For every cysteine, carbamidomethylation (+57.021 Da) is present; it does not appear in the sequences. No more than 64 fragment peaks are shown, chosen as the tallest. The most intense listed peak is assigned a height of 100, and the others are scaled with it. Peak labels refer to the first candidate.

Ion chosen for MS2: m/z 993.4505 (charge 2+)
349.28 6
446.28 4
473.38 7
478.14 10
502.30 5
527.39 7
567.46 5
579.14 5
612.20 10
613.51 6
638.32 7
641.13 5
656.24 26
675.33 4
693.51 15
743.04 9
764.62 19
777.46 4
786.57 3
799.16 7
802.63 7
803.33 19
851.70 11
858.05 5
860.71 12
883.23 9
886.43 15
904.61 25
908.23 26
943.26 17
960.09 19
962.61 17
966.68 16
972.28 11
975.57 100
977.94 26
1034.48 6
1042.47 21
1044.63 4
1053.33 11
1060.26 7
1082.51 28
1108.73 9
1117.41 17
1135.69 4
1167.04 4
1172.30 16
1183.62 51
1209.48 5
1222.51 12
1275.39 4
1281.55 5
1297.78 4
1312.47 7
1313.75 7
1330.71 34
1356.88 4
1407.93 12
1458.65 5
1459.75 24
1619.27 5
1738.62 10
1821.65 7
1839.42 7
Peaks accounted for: y3 +TTK at 349.28, y4 +E at 478.14, y5 +T at 579.14, y6 +N at 693.51, y7 +A at 764.62, y8 +S at 851.70, y9 +G at 908.23, y11 +SS at 1082.51, y12 +T at 1183.62, y13 +F at 1330.71, y14 +E at 1459.75, b5 at 527.39, b6 +E at 656.24, b7 +F at 803.33, b8 +T at 904.61, b11 +SSG at 1135.69, b12 +S at 1222.51, b14 +AN at 1407.93, b17 +TET at 1738.62, y6-H2O at 675.33, y13-NH3 at 1313.75, b6-H2O at 638.32, b7-NH3 at 786.57, b8-H2O at 886.43, b11-H2O at 1117.41
Candidate: (+26.02)-SENGLEFTSSGSANTETTK
Estimated probability: 85%
Could also be: none of these - 15%
Monoisotopic mass: 1984.8862 Da | Precursor mass error: +0.1 ppm | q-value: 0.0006 | Species: Homo sapiens

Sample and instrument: Sample origin: Homo sapiens. Experimental condition: strain: MCF-7; material: cells; extract: immunoprecipitate, in-gel trypsin digest. Digestion was done with trypsin. Fragments were measured at unit resolution, so match them within 0.5 m/z.